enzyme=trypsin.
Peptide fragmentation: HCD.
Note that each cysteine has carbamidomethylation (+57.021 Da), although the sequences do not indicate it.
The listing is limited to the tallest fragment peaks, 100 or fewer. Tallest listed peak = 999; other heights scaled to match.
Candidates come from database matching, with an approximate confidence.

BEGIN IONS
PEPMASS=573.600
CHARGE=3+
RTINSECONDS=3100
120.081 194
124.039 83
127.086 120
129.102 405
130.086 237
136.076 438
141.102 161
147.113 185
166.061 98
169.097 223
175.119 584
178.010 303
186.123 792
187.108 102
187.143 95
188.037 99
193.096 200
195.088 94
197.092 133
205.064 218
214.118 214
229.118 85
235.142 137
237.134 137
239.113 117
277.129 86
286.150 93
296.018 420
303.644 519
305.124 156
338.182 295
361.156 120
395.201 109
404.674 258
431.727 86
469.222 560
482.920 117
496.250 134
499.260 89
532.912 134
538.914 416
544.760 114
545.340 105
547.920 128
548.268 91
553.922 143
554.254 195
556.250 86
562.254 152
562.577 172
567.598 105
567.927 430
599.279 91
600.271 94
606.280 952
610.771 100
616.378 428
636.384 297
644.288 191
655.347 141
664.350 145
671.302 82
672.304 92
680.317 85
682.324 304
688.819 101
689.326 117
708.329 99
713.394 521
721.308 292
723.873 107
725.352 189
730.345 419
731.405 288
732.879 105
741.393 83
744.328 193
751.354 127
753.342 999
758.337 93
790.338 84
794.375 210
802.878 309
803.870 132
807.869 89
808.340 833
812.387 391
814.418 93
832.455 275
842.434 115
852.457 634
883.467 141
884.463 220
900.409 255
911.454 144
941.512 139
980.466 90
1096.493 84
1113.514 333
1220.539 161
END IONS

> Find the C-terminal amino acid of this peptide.
It is arginine (R).

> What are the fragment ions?
175.119	y1 +R
338.182	y2 +Y
469.222	y3 +M
606.280	y4 +H
303.644	y4++
721.308	y5 +D
361.156	y5++
808.340	y6 +S
404.674	y6++
1220.539	y10
610.771	y10++
688.819	y11++ +R
753.342	y12++ +Q(+0.98)
802.878	y13++ +V
214.118	b2 +NV
499.260	b4 +Q(+0.98)R
725.352	b6 +PE
812.387	b7 +S
911.454	b8 +V
1113.514	b10 +SD
197.092	b2-NH3
708.329	b6-NH3
794.375	b7-H2O
1096.493	b10-NH3
186.123	a2
883.467	a8
567.598	prec-H2O+++
567.927	prec-NH3+++
169.097	internal SV-H2O
187.108	internal SV
229.118	internal VQ(+0.98)
286.150	internal Q(+0.98)R
136.076	immonium Y
689.326	y11++ 13C

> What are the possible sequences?
NVQ(+0.98)RPESVSDHMYR - very strong

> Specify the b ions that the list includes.
b2, b4, b6, b7, b8 and b10.

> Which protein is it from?
5'-deoxynucleotidase HDDC2 (HDDC2, Q7Z4H3), residues 39 to 52.